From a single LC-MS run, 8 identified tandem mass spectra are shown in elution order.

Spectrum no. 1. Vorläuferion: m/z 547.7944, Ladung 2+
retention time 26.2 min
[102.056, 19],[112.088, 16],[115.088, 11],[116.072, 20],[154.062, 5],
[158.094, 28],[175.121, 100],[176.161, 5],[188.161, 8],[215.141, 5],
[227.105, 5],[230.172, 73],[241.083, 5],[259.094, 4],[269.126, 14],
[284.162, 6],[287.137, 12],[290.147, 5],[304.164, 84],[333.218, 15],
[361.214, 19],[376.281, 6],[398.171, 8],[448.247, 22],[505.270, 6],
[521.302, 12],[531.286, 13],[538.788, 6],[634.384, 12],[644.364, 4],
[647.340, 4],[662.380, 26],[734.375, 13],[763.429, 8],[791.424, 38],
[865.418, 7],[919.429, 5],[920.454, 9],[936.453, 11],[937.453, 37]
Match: [+229.1629]-MSTIEER
Confidence: 0.95
Calculated mass: 1093.5640 Da; Error: +9.3 ppm; Intensity explained: 76%; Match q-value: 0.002; Order not shown by the fragments: T3-I4
What each peak is:
[102.056, 19] immonium E,[112.088, 16] immonium R-17,[115.088, 11] ?,[116.072, 20] ?,[154.062, 5] ?,
[158.094, 28] y1-17,[175.121, 100] y1,[176.161, 5] ?,[188.161, 8] ?,[215.141, 5] internal TI,
[227.105, 5] ?,[230.172, 73] intact tag,[241.083, 5] internal EE-18,[259.094, 4] internal EE,[269.126, 14] ?,
[284.162, 6] ?,[287.137, 12] y2-17,[290.147, 5] ?,[304.164, 84] y2,[333.218, 15] a1,
[361.214, 19] b1,[376.281, 6] ?,[398.171, 8] ?,[448.247, 22] b2,[505.270, 6] ?,
[521.302, 12] a3,[531.286, 13] b3-18,[538.788, 6] parent-18^2,[634.384, 12] a4,[644.364, 4] b4-18,
[647.340, 4] y5,[662.380, 26] b4,[734.375, 13] y6,[763.429, 8] a5,[791.424, 38] b5,
[865.418, 7] ?,[919.429, 5] ?,[920.454, 9] ?,[936.453, 11] ?,[937.453, 37] ?

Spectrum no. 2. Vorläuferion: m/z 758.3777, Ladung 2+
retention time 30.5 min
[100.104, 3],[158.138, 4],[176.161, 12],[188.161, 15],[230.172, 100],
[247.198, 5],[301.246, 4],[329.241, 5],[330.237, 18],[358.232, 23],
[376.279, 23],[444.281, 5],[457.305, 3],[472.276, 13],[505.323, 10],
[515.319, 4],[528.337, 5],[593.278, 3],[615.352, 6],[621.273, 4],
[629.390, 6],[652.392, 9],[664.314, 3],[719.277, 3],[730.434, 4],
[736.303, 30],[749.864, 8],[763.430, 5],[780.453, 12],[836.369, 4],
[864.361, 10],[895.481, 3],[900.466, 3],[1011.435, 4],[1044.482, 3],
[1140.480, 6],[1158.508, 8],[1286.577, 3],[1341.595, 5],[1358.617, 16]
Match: [+229.1629]-QNC[+45.9877]DQFEK[+229.1629]
Confidence: 0.90
What each peak is:
[100.104, 3] ?,[158.138, 4] ?,[176.161, 12] ?,[188.161, 15] ?,[230.172, 100] intact tag,
[247.198, 5] ?,[301.246, 4] ?,[329.241, 5] ?,[330.237, 18] a1,[358.232, 23] b1,
[376.279, 23] y1,[444.281, 5] a2,[457.305, 3] ?,[472.276, 13] b2,[505.323, 10] y2,
[515.319, 4] ?,[528.337, 5] ?,[593.278, 3] a3,[615.352, 6] ?,[621.273, 4] b3,
[629.390, 6] ?,[652.392, 9] y3,[664.314, 3] ?,[719.277, 3] b4-17,[730.434, 4] ?,
[736.303, 30] b4,[749.864, 8] parent-17^2,[763.430, 5] y4-17,[780.453, 12] y4,[836.369, 4] a5,
[864.361, 10] b5,[895.481, 3] y5,[900.466, 3] ?,[1011.435, 4] b6,[1044.482, 3] y6,
[1140.480, 6] b7,[1158.508, 8] ?,[1286.577, 3] ?,[1341.595, 5] ?,[1358.617, 16] ?

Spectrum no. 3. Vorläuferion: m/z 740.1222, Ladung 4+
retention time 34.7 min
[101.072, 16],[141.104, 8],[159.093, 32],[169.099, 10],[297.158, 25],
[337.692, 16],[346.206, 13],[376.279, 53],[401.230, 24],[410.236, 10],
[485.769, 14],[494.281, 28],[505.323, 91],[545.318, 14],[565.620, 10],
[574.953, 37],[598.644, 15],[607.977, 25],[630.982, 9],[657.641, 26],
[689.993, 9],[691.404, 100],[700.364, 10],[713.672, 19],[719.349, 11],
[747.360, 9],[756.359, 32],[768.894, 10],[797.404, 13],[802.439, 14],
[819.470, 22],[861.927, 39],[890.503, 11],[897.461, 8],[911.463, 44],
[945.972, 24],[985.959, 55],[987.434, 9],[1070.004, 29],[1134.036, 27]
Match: [+229.1629]-TVDALQFHEEHGEVC[+45.9877]PAQWEK[+229.1629]
Confidence: 0.90
What each peak is:
[101.072, 16] immonium Q,[141.104, 8] internal PA-28,[159.093, 32] immonium W,[169.099, 10] internal PA,[297.158, 25] internal PAQ,
[337.692, 16] y3-17^2,[346.206, 13] y3^2,[376.279, 53] y1,[401.230, 24] y4-18^2,[410.236, 10] y4^2,
[485.769, 14] y6-17^2,[494.281, 28] y6^2,[505.323, 91] y2,[545.318, 14] b3,[565.620, 10] ?,
[574.953, 37] b13^3,[598.644, 15] ?,[607.977, 25] b14^3,[630.982, 9] ?,[657.641, 26] b15^3,
[689.993, 9] b16^3,[691.404, 100] y3,[700.364, 10] b10^2,[713.672, 19] b17^3,[719.349, 11] ?,
[747.360, 9] ?,[756.359, 32] b18^3,[768.894, 10] b11^2,[797.404, 13] b12^2,[802.439, 14] y4-17,
[819.470, 22] y4,[861.927, 39] b13^2,[890.503, 11] y5,[897.461, 8] ?,[911.463, 44] b14^2,
[945.972, 24] ?,[985.959, 55] b15^2,[987.434, 9] ?,[1070.004, 29] b17^2,[1134.036, 27] b18^2

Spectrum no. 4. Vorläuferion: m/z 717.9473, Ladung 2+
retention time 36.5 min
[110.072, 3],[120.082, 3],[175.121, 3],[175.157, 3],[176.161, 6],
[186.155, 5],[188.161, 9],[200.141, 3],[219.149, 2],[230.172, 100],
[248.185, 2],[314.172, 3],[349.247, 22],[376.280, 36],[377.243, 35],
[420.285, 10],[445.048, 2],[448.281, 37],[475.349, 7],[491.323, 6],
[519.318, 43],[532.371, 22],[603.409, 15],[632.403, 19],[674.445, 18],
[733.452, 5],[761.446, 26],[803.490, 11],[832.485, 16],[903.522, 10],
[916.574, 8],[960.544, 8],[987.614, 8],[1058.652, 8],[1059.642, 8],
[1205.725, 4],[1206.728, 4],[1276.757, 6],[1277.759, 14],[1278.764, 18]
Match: [+229.1629]-FAALEAAGVK[+229.1629]
Confidence: 0.99
Calculated mass: 1433.8648 Da; Error: +10.6 ppm; Intensity explained: 84%; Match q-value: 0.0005; Order not shown by the fragments: none
What each peak is:
[110.072, 3] ?,[120.082, 3] immonium F,[175.121, 3] ?,[175.157, 3] ?,[176.161, 6] ?,
[186.155, 5] ?,[188.161, 9] ?,[200.141, 3] ?,[219.149, 2] ?,[230.172, 100] intact tag,
[248.185, 2] ?,[314.172, 3] internal ALE,[349.247, 22] a1,[376.280, 36] y1,[377.243, 35] b1,
[420.285, 10] a2,[445.048, 2] ?,[448.281, 37] b2,[475.349, 7] y2,[491.323, 6] a3,
[519.318, 43] b3,[532.371, 22] y3,[603.409, 15] y4,[632.403, 19] b4,[674.445, 18] y5,
[733.452, 5] a5,[761.446, 26] b5,[803.490, 11] y6,[832.485, 16] b6,[903.522, 10] b7,
[916.574, 8] y7,[960.544, 8] b8,[987.614, 8] y8,[1058.652, 8] y9,[1059.642, 8] ?,
[1205.725, 4] ?,[1206.728, 4] ?,[1276.757, 6] ?,[1277.759, 14] ?,[1278.764, 18] ?

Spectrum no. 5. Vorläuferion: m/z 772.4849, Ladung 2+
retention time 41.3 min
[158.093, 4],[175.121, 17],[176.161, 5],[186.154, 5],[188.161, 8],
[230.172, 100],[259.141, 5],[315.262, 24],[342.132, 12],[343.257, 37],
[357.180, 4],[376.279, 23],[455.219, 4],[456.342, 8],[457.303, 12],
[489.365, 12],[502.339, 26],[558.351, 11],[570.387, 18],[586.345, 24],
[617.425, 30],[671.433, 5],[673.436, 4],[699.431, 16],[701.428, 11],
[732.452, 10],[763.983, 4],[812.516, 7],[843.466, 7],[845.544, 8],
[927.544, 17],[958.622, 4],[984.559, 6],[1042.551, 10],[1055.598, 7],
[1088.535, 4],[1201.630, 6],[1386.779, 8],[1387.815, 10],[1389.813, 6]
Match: [+229.1629]-LNELLDGALK[+229.1629]
Confidence: 0.99
Calculated mass: 1542.9387 Da; Error: +10.7 ppm; Intensity explained: 66%; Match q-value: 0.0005; Order not shown by the fragments: none
What each peak is:
[158.093, 4] ?,[175.121, 17] ?,[176.161, 5] ?,[186.154, 5] ?,[188.161, 8] ?,
[230.172, 100] intact tag,[259.141, 5] ?,[315.262, 24] a1,[342.132, 12] ?,[343.257, 37] b1,
[357.180, 4] internal NEL,[376.279, 23] y1,[455.219, 4] ?,[456.342, 8] ?,[457.303, 12] b2,
[489.365, 12] y2,[502.339, 26] ?,[558.351, 11] a3,[570.387, 18] ?,[586.345, 24] b3,
[617.425, 30] y4,[671.433, 5] a4,[673.436, 4] ?,[699.431, 16] b4,[701.428, 11] ?,
[732.452, 10] y5,[763.983, 4] ?,[812.516, 7] b5,[843.466, 7] ?,[845.544, 8] y6,
[927.544, 17] b6,[958.622, 4] y7,[984.559, 6] b7,[1042.551, 10] ?,[1055.598, 7] b8,
[1088.535, 4] ?,[1201.630, 6] ?,[1386.779, 8] ?,[1387.815, 10] ?,[1389.813, 6] ?

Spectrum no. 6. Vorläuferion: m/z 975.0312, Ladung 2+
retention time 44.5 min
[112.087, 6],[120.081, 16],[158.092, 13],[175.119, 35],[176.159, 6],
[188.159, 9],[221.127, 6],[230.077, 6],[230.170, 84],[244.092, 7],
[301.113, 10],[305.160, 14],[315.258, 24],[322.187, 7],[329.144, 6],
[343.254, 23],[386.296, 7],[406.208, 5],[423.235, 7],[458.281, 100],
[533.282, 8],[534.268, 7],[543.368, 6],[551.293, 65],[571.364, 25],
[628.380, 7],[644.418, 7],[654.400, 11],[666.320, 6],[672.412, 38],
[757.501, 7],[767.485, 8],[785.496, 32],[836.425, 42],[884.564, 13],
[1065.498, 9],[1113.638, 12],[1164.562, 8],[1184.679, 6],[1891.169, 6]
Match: [+229.1629]-LDLTLVNDAVDQTFR
Confidence: 0.90
Calculated mass: 1948.0468 Da; Error: +0.5 ppm; Intensity explained: 94%; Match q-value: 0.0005; Order not shown by the fragments: N7-D8
What each peak is:
[112.087, 6] immonium R-17,[120.081, 16] immonium F,[158.092, 13] y1-17,[175.119, 35] y1,[176.159, 6] ?,
[188.159, 9] ?,[221.127, 6] ?,[230.077, 6] internal ND,[230.170, 84] intact tag,[244.092, 7] internal DQ,
[301.113, 10] internal NDA,[305.160, 14] y2-17,[315.258, 24] a1,[322.187, 7] y2,[329.144, 6] internal VND,
[343.254, 23] b1,[386.296, 7] ?,[406.208, 5] y3-17,[423.235, 7] y3,[458.281, 100] b2,
[533.282, 8] y4-18,[534.268, 7] y4-17,[543.368, 6] a3,[551.293, 65] y4,[571.364, 25] b3,
[628.380, 7] ?,[644.418, 7] a4,[654.400, 11] b4-18,[666.320, 6] y5,[672.412, 38] b4,
[757.501, 7] a5,[767.485, 8] b5-18,[785.496, 32] b5,[836.425, 42] y7,[884.564, 13] b6,
[1065.498, 9] y9,[1113.638, 12] b8,[1164.562, 8] y10,[1184.679, 6] b9,[1891.169, 6] ?

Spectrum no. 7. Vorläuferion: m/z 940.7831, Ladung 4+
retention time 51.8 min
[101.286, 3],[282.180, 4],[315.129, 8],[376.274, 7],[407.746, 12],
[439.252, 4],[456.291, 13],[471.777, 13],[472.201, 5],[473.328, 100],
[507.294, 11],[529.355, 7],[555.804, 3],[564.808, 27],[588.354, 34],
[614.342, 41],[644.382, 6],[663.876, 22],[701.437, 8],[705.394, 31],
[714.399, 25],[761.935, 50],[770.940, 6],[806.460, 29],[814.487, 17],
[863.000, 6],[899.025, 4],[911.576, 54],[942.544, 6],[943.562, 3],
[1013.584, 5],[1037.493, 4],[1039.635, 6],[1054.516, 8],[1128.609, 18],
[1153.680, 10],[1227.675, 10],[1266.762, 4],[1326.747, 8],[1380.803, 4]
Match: [+229.1629]-SVIDGLQADVVTLALAGDIDALNLNQPLIDPK[+229.1629]
Confidence: 0.90
Calculated mass: 3759.1076 Da; Error: -1.1 ppm; Intensity explained: 52%; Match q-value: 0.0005; Order not shown by the fragments: S1-I3, G5-L6, T12-L22, P27-L28
What each peak is:
[101.286, 3] ?,[282.180, 4] ?,[315.129, 8] internal QAD,[376.274, 7] y1,[407.746, 12] ?,
[439.252, 4] internal PLID,[456.291, 13] y6^2,[471.777, 13] ?,[472.201, 5] ?,[473.328, 100] y2,
[507.294, 11] ?,[529.355, 7] b3,[555.804, 3] ?,[564.808, 27] ?,[588.354, 34] y3,
[614.342, 41] ?,[644.382, 6] b4,[663.876, 22] ?,[701.437, 8] y4,[705.394, 31] ?,
[714.399, 25] ?,[761.935, 50] ?,[770.940, 6] ?,[806.460, 29] ?,[814.487, 17] b6,
[863.000, 6] ?,[899.025, 4] ?,[911.576, 54] y6,[942.544, 6] b7,[943.562, 3] ?,
[1013.584, 5] b8,[1037.493, 4] ?,[1039.635, 6] y7,[1054.516, 8] ?,[1128.609, 18] b9,
[1153.680, 10] y8,[1227.675, 10] b10,[1266.762, 4] y9,[1326.747, 8] b11,[1380.803, 4] y10

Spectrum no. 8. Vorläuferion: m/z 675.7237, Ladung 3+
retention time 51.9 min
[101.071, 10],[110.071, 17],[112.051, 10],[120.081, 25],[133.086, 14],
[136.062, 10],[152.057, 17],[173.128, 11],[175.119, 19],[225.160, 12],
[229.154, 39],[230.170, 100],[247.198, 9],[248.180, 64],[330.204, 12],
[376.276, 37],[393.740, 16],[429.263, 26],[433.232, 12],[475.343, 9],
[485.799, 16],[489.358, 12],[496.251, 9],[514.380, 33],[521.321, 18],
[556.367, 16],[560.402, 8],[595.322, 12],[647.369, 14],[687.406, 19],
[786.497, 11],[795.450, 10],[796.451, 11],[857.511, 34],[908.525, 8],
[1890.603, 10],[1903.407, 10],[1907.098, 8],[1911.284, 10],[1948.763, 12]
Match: [+229.1629]-IVNMVALAVVEAQTQPL
Confidence: 0.90
Calculated mass: 2024.1543 Da; Error: -2.5 ppm; Intensity explained: 29%; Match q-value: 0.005; Order not shown by the fragments: I1-N3, V5-A6, L7-Q15, P16-L17
What each peak is:
[101.071, 10] immonium Q,[110.071, 17] ?,[112.051, 10] ?,[120.081, 25] ?,[133.086, 14] ?,
[136.062, 10] ?,[152.057, 17] ?,[173.128, 11] ?,[175.119, 19] ?,[225.160, 12] ?,
[229.154, 39] y2,[230.170, 100] intact tag,[247.198, 9] ?,[248.180, 64] ?,[330.204, 12] ?,
[376.276, 37] ?,[393.740, 16] ?,[429.263, 26] ?,[433.232, 12] ?,[475.343, 9] ?,
[485.799, 16] ?,[489.358, 12] ?,[496.251, 9] ?,[514.380, 33] ?,[521.321, 18] ?,
[556.367, 16] b3,[560.402, 8] ?,[595.322, 12] ?,[647.369, 14] ?,[687.406, 19] b4,
[786.497, 11] ?,[795.450, 10] ?,[796.451, 11] ?,[857.511, 34] b6,[908.525, 8] ?,
[1890.603, 10] ?,[1903.407, 10] ?,[1907.098, 8] ?,[1911.284, 10] ?,[1948.763, 12] ?

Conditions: A single TMT-labelled proteomics run of an Erwinia sample, apparently testing acquisition settings (Top10 HCD, isolation width 2, stepped collision energy 45, 60 min gradient). The digesting enzyme was trypsin. Fragment ions were generated by HCD.